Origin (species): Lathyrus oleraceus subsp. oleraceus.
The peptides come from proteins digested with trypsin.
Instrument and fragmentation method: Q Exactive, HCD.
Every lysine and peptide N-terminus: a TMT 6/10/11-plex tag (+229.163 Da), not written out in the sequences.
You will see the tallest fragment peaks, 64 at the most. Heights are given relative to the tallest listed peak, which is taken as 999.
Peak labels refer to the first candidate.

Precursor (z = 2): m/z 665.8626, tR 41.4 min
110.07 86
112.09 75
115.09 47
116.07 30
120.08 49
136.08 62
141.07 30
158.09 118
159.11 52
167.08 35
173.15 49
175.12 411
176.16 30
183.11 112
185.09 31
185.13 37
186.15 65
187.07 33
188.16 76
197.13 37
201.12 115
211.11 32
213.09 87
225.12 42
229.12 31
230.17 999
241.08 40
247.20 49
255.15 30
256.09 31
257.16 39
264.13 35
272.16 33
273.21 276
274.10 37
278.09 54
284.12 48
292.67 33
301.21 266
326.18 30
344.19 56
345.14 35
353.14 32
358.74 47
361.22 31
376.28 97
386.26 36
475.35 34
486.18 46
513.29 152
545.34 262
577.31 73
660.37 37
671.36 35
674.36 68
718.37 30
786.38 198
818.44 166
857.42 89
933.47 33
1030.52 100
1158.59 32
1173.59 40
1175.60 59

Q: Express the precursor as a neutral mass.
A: Multiplying (m/z − 1.00728) by 2 gives a neutral mass of 1329.711 Da.

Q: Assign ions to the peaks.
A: imm. R-NH3 112.09 | y1-NH3 158.09 | y1 175.12 | int(LS-H2O) 183.11 | int(PD-CO) 185.09 | int(AL) 185.13 | int(DA) 187.07 | int(LS) 201.12 | int(PD) 213.09 | intact tag 230.17 | int(DAS-H2O) 256.09 | y2-NH3 257.16 | int(ALS) 272.16 | a1 273.21 | int(DAS) 274.10 | int(PDA) 284.12 | b1 301.21 | y3-NH3 344.19 | int(ASDA) 345.14 | y3 361.22 | int(PDASD) 486.18 | b3 513.29 | y5 545.34 | y6 660.37 | b5 671.36 | b6 786.38 | y8 818.44 | b7 857.42 | y9 933.47 | y10 1030.52

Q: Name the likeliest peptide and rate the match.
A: APDASDALSVR, probability 0.99